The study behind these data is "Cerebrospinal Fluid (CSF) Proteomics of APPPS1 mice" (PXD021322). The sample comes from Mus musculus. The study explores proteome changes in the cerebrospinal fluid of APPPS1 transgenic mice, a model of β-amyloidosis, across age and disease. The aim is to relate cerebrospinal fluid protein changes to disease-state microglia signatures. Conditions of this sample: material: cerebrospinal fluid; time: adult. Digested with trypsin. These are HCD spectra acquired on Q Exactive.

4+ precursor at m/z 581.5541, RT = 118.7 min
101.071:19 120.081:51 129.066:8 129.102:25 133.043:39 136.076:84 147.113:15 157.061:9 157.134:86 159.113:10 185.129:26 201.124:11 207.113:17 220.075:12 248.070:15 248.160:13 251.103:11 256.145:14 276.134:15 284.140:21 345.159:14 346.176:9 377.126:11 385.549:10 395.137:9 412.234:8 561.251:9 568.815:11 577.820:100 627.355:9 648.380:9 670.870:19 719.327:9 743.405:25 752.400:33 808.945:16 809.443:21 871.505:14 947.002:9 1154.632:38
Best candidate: ALC[+57.0215]SFQIYSVPWKGTHSLTK (very strong)
Chemical formula: C107H163N27O29S
Bonds covered: 11 of 19
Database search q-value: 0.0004
Species: Mus musculus
Observed mass: 2322.187 Da
Identified fragments: 147.113 = y1+, 248.160 = y2+, 743.405 = y7+, 871.505 = y8+, 1154.632 = y10+, 577.820 = y10++, 385.549 = y10+++, 627.355 = y11++, 670.870 = y12++, 752.400 = y13++, 808.945 = y14++, 185.129 = b2+, 345.159 = b3+, 129.102 = y1-H2O+, 568.815 = y10-H2O++, 561.251 = b5-H2O+, 157.134 = a2+, 201.124 = int. SL, 220.075 = int. C[+57.0215]S-CO, 248.070 = int. C[+57.0215]S, 251.103 = int. YS, 256.145 = int. PW-CO, 276.134 = int. FQ, 284.140 = int. PW, 377.126 = int. C[+57.0215]SF-H2O, 395.137 = int. C[+57.0215]SF, 412.234 = int. PWK, 101.071 = immonium Q, 120.081 = immonium F, 133.043 = immonium C(cam), 136.076 = immonium Y, 809.443 = y14++ isotope